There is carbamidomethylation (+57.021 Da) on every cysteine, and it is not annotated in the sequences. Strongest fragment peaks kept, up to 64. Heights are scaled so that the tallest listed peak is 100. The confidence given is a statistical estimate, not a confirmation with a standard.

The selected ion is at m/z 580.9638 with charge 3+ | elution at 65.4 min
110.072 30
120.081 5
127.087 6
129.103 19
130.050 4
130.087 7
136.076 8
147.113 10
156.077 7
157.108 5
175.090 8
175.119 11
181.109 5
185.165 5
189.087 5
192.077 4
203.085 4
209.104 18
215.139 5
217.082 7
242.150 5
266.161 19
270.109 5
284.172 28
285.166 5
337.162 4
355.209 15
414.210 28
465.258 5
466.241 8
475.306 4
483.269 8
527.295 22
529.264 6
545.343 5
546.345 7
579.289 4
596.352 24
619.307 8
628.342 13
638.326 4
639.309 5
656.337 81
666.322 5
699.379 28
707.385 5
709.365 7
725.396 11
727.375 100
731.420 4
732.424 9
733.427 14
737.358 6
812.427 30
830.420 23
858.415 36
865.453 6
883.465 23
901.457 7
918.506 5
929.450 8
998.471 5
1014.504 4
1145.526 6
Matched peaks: 147.113 y1 +K; 284.172 y2 +H; 355.209 y3 +A; 483.269 y4 +Q; 596.352 y5 +L; 725.396 y6 +E; 812.427 y7 +S; 883.465 y8 +A; 1014.504 y9 +M; 285.166 b2 +RQ; 414.210 b3 +E; 527.295 b4 +L; 656.337 b5 +E; 727.375 b6 +A; 858.415 b7 +M; 929.450 b8 +A; 1145.526 b10 +SE; 129.103 y1-H2O; 130.087 y1-NH3; 266.161 y2-H2O; 465.258 y4-H2O; 466.241 y4-NH3; 707.385 y6-H2O; 865.453 y8-H2O; 638.326 b5-H2O; 639.309 b5-NH3; 709.365 b6-H2O; 998.471 b9-H2O; 628.342 a5; 699.379 a6; 830.420 a7; 901.457 a8; 175.090 internal AM-CO; 181.109 internal AH-CO; 189.087 internal SE-CO; 203.085 internal AM; 209.104 internal AH; 217.082 internal SE; 242.150 internal LQ; 337.162 internal QAH; 110.072 immonium H
Best candidate: RQELEAMASELQAHK (high, 99%)
Explained intensity: 83%
Bond coverage: 13 of 14
Protein: Periplakin (Ppl, Q9R269)
Species: Mus musculus

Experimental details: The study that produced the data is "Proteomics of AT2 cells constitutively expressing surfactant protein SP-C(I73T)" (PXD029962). Sample source (organism): Mus musculus. Sample details: strain: C57BL/6J; material: isolated lung alveolar type 2 cells; genotype: wild type (WT/CreERT). Digestion enzyme: trypsin. Instrument: Q Exactive HF, HCD.